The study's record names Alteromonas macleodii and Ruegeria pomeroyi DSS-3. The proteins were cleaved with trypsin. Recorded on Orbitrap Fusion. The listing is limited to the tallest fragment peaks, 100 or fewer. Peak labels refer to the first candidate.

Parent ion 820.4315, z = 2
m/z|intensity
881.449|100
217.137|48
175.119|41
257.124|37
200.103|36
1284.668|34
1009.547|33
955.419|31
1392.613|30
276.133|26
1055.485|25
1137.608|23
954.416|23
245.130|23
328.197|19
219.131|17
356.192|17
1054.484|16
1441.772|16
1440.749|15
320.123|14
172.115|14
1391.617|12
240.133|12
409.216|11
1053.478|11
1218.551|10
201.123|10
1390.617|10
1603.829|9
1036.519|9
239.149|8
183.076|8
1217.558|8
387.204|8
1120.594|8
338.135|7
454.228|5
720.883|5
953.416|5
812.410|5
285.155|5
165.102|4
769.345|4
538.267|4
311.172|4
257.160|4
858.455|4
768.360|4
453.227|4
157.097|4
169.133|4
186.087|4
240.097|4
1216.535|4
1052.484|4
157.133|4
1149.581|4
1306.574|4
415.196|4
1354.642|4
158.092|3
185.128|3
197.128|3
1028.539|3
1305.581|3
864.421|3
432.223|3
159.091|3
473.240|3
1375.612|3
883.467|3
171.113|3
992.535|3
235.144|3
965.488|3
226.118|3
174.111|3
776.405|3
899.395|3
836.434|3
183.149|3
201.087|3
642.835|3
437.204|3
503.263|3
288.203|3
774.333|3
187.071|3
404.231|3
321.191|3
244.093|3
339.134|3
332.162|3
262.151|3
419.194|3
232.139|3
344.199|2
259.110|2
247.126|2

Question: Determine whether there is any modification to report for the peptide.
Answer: No modifications to list.

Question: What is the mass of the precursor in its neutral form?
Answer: 1638.848 Da, calculated as (m/z − 1.00728) × 2.

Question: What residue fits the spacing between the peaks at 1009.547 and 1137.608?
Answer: Observed 128.061, residue mass 128.059, matched to glutamine (Q).

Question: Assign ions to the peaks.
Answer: 881.449 y7 | 175.119 y1 | 257.124 b3 | 200.103 b2 | 1284.668 y10 | 1009.547 y8 | 276.133 int(FQ) | 1137.608 y9 | 245.130 int(PF) | 328.197 a4 | 356.192 b4 | 1440.749 y12 | 409.216 y3 | 183.076 b2-17 | 720.883 y12^2 | 285.155 int(QGV) | 538.267 y4 | 257.160 int(QK) | 157.097 int(GV) | 186.087 int(QG) | 240.097 b3-17 | 158.092 y1-17 | 864.421 y7-17 | 432.223 y7-18^2 | 473.240 int(PFVE) | 776.405 y13-17^2 | 642.835 y10^2 | 503.263 b5 | 404.231 int(FQK) | 262.151 y2 | 344.199 int(PFV)

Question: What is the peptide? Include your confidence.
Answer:
- AQGVFQKPFVEFSR - 0.99

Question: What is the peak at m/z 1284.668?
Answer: For m/z 1284.668, the assignment is y10: the last 10 residues (FQKPFVEFSR), charge 1+.

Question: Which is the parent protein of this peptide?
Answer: Lytic murein transglycosylase (SPO3226, Q5LNH9, Ruegeria pomeroyi), residues 65 to 78.

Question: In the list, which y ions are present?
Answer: y1, y2, y3, y4, y7, y8, y9, y10 and y12.

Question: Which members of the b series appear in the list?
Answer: b2, b3, b4 and b5.